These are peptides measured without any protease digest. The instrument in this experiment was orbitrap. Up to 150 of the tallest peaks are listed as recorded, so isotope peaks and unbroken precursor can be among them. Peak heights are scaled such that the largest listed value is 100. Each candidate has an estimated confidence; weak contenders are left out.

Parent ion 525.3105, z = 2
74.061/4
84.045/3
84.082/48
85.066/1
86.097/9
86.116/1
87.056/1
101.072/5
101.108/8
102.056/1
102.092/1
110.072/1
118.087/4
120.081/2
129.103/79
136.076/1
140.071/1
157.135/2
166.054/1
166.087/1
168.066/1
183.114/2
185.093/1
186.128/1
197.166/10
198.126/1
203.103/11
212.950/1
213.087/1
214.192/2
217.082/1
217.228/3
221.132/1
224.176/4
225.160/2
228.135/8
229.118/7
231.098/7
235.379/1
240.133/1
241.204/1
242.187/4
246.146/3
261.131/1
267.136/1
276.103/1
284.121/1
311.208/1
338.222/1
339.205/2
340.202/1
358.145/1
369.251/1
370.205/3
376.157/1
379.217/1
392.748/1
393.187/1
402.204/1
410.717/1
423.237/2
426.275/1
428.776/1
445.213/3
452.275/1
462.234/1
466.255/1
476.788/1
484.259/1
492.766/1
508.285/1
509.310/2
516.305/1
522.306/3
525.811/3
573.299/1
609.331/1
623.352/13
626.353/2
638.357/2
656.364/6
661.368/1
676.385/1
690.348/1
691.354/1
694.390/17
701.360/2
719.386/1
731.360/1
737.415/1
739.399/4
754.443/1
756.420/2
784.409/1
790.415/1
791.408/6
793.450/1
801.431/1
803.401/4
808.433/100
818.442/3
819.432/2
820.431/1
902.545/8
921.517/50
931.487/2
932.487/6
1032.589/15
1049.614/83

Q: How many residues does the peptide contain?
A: Its length is 9 residues.

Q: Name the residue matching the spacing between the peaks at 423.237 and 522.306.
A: The two peaks differ by 99.069; this matches valine (V), residue mass 99.068.

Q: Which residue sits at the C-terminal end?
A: Residue: phenylalanine (F).

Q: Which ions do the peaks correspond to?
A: 74.061 [imm(T)]; 84.082 [imm(K-NH3)]; 86.097 [imm(L/I)]; 87.056 [imm(N)]; 101.108 [a1]; 120.081 [imm(F)]; 166.087 [y1]; 214.192 [a2]; 224.176 [b2-H2O]; 225.160 [b2-NH3]; 242.187 [b2]; 267.136 [y2]; 338.222 [b3-H2O]; 339.205 [b3-NH3]; 423.237 [y3]; 516.305 [precursor-H2O(2+)]; 522.306 [y4]; 623.352 [y5]; 676.385 [y6-H2O]; 694.390 [y6]; 790.415 [y7-H2O]; 791.408 [y7-NH3]; 808.433 [y7]; 921.517 [y8]; 1049.614 [precursor]

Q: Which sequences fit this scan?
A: KINATVRTF
Confidence: confident
Likely also present: TEKPSLM(ox)QV (2+, m/z 524.77): 118.087 [y1]; 231.098 [b2]; 246.146 [y2]; 656.364 [b6]; 690.348 [y6]; 803.401 [b7]; 818.442 [y7]